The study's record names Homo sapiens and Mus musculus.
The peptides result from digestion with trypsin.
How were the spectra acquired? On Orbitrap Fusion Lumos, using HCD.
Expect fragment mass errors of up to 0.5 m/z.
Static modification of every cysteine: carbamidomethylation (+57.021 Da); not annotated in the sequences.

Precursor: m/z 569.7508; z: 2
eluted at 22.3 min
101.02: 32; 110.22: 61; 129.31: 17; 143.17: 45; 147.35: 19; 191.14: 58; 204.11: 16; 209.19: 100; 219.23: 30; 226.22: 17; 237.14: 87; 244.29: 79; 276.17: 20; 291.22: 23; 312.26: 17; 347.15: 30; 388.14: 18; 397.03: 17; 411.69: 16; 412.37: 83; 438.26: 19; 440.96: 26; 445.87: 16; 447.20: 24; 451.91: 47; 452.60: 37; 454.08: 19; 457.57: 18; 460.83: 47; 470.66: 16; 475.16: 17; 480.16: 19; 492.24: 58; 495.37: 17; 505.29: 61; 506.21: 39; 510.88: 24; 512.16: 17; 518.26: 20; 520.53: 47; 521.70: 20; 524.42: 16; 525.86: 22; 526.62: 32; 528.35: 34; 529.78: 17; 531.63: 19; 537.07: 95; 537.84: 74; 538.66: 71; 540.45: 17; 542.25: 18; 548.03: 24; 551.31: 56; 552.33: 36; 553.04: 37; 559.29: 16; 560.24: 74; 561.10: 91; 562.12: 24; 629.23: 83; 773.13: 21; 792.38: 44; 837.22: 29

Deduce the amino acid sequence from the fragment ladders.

Given a precursor m/z of 569.7508 and a charge of 2+, the neutral mass equals 1137.487 Da.

y-ion series, C-terminus onward, starting at 19.018 (water plus a proton):
y1 147.35: +128.33 = K/Q
y2 204.11: +56.76 = G
y3 291.22: +87.11 = S
y5 492.24: +201.02 = a gap consistent with N + S
y6 629.23: +136.99 = H
y7 792.38: +163.15 = Y
Intact peptide (MH+) less the final y ion: 346.11 = a gap consistent with C(+57.02) + W

Starting from a proton (1.007), the b series reads from the N-terminus:
b2 219.23: +218.22 = a gap consistent with A + F, or A + M(+15.99), or M + S
b3 347.15: +127.92 = K/Q

Putting the steps together: {218.22}(K/Q)YH{201.02}SG(K/Q). This is not a full sequence.

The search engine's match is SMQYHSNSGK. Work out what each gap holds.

218.22 = SM (calculated 218.073)
201.02 = SN (calculated 201.075)
Peptide mass: 1137.487 Da (calculated).

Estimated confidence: 99%
Peak assignments:
110.22 → Imm-H
147.35 → y(1)
191.14 → a(2)
204.11 → y(2)
219.23 → b(2)
291.22 → y(3)
347.15 → b(3)
397.03 → y(7)(2+)
460.83 → y(8)(2+)
475.16 → y(5)-NH3
492.24 → y(5)
561.10 → precursor-H2O(2+)
629.23 → y(6)
792.38 → y(7)